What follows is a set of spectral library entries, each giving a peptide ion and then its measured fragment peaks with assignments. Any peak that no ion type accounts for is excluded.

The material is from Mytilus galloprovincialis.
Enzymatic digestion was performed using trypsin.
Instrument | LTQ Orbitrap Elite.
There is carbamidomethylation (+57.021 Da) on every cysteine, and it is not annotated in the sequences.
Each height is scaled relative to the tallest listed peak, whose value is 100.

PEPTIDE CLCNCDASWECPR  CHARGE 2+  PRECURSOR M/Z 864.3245
133.043 / 32.6 (a1) | 158.093 / 5.9 (y1-NH3) | 175.119 / 13.4 (y1) |
246.127 / 100.0 (a2) | 255.145 / 22.1 (y2-NH3) | 272.171 / 20.5 (y2) |
274.122 / 12.4 (b2) | 275.081 / 13.5 (CN internal) | 316.130 / 6.6 (WE internal) |
415.176 / 6.4 (y3-NH3) | 432.201 / 14.7 (y3) | 561.244 / 6.1 (y4) |
747.326 / 12.3 (y5) | 834.355 / 11.8 (y6) | 905.392 / 26.1 (y7) |
1020.420 / 14.3 (y8) | 1180.450 / 10.9 (y9) | 1277.474 / 10.8 (y10-NH3) |
1294.493 / 21.7 (y10) | 1454.525 / 6.2 (y11)
Certainty: firm, 99%

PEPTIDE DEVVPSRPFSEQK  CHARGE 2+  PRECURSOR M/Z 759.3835
102.055 / 2.5 (imm(E)) | 112.087 / 2.0 (imm(R-NH3)) | 129.102 / 8.8 (y1-H2O) |
130.086 / 5.6 (y1-NH3) | 147.112 / 7.7 (y1) | 217.082 / 56.9 (a2) |
217.134 / 2.5 (PF-CO internal) | 245.076 / 100.0 (b2) | 245.129 / 2.4 (PF internal) |
257.161 / 4.4 (y2-H2O) | 258.144 / 5.6 (y2-NH3) | 275.172 / 1.8 (y2) |
316.150 / 1.9 (a3) | 332.161 / 3.9 (PFS internal) | 341.192 / 10.3 (PSR internal) |
344.145 / 14.7 (b3) | 440.261 / 2.6 (VPSR internal) | 461.202 / 2.2 (PFSE internal) |
474.219 / 1.8 (y4-NH3) | 491.243 / 3.7 (y4) | 672.342 / 2.7 (PSRPFS internal) |
735.365 / 8.2 (y6) | 874.439 / 3.1 (y7-NH3) | 978.490 / 4.0 (y8) |
1057.535 / 2.8 (y9-H2O) | 1058.527 / 12.9 (y9-NH3) | 1075.551 / 64.3 (y9) |
1174.617 / 15.9 (y10) | 1273.677 / 2.5 (y11)
Certainty: firm, 99%